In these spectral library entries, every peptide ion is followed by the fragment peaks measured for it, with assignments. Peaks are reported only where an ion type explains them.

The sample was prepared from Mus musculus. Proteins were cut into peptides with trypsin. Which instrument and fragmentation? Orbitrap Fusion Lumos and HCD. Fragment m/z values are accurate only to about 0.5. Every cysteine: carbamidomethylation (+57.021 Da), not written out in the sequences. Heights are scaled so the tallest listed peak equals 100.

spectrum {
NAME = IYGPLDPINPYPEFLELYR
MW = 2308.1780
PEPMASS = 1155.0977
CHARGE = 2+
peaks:
1766.80  9 "y14 isotope"
1765.80  13 "y14"
1651.77  52 "y13 isotope"
1650.82  85 "y13"
1554.78  4 "y12 isotope"
1553.75  6 "y12"
1441.68  23 "y11 isotope"
1440.69  47 "y11"
1327.61  48 "y10 isotope"
1326.64  100 "y10"
1243.58  4 "b11"
1230.56  3 "y9 isotope"
1229.56  7 "y9"
1098.48  5 "y18++"
1067.52  13 "y8 isotope"
1066.57  33 "y8"
1017.00  20 "y17++"
989.00  11 "y16++"
984.45  4 "b9 isotope"
983.55  12 "b9"
966.52  5 "b9-NH3"
883.41  4 "y14++"
870.48  5 "b8 isotope"
869.47  11 "b8"
840.54  6 "y6"
825.94  10 "y13++"
756.34  5 "b7"
720.82  3 "y11++"
660.28  4 "b6 isotope"
659.32  18 "b6"
641.33  7 "b6-H2O"
631.31  4 "a6"
580.32  4 "y4"
544.30  5 "b5"
516.29  5 "a5"
451.26  5 "y3"
431.24  6 "b4"
403.21  5 "a4"
175.17  3 "y1"
}
Posterior probability: 0.99